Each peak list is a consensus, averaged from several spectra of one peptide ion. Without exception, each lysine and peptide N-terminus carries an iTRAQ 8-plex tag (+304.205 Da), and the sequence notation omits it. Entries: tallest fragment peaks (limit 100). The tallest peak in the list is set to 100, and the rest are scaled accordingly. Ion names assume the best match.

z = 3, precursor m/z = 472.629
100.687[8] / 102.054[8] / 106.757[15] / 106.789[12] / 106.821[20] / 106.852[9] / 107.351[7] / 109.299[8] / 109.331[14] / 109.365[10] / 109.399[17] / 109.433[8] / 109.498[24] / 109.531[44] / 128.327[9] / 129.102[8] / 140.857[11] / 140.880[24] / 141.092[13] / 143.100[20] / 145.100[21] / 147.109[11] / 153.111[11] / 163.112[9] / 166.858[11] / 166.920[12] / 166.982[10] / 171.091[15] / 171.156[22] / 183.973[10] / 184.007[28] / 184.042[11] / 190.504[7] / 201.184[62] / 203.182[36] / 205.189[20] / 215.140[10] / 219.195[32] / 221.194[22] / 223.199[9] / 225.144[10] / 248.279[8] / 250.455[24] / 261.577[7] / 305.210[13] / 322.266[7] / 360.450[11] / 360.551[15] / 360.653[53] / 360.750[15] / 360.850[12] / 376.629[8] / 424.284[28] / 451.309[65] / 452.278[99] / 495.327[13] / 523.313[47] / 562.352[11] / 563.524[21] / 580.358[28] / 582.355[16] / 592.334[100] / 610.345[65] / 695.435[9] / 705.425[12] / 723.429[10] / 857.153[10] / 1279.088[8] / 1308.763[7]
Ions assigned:
m/z 451.309: y1
m/z 580.358: y2
m/z 452.278: b1
m/z 523.313: b2
m/z 610.345: b3
m/z 723.429: b4
m/z 562.352: y2-H2O
m/z 592.334: b3-H2O
m/z 705.425: b4-H2O
m/z 424.284: a1
m/z 495.327: a2
m/z 582.355: a3
m/z 695.435: a4
m/z 102.054: imm. E
m/z 305.210: whole tag
Peptide: FASLLEK
Chance of being right: 99%
PTMs: only the fixed ones
Formula: C52[13C]14H110N14[15N]2O17
Theoretical neutral mass: 1414.8645 Da
Intensity explained: 38%
Cleavages seen: 6 of 6
Protein match: Phosphoglucan, water dikinase, chloroplastic (GWD3, Q6ZY51)
Position in protein: 932-938
Residues the ladder does not order: none

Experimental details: Sample from Arabidopsis thaliana. Which fragmentation method? HCD.